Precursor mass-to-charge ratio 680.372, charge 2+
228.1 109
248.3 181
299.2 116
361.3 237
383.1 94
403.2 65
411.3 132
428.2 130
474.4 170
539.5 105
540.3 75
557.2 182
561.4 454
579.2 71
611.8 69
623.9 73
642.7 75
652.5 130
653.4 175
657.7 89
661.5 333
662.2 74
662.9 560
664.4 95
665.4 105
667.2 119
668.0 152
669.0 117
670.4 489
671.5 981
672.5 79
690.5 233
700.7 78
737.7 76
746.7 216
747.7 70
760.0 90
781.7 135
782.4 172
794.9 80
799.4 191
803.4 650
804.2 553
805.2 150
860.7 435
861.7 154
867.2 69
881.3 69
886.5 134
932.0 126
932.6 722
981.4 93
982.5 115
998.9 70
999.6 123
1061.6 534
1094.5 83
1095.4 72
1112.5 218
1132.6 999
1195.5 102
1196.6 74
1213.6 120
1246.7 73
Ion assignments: 248.3 (y2); 361.3 (y3); 474.4 (y4); 561.4 (y5); 690.5 (y6); 803.4 (y7); 932.6 (y8); 1061.6 (y9); 1132.6 (y10); 1246.7 (y11); 623.9 (y11²⁺); 228.1 (b2); 299.2 (b3); 428.2 (b4); 557.2 (b5); 670.4 (b6); 799.4 (b7); 886.5 (b8); 999.6 (b9); 1112.5 (b10); 1213.6 (b11); 411.3 (b4-NH3); 652.5 (b6-H2O); 653.4 (b6-NH3); 782.4 (b7-NH3); 982.5 (b9-NH3); 671.5 (precursor-H2O²⁺)
Suggested sequence: LNAEELESLLTK - 99%
Share of listed intensity explained: 61% | Cleavages seen: 11 of 11 | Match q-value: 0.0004 | Protein: Diadenylate cyclase (cdaA, A0A0P0EX42) | Protein positions: 241-252 | Organism: Bacteroides thetaiotaomicron | Precursor neutral mass: 1358.729 Da

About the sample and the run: Organism of origin: Bacteroides thetaiotaomicron. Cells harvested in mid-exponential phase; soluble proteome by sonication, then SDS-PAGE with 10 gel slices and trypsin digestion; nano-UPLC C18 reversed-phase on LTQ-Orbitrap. Recorded for this sample: strain: 3731. Peptides were generated by digestion with trypsin. Instrument: LTQ Orbitrap Classic (fragmentation by CID). MS2 resolution: low (0.5 m/z tolerance).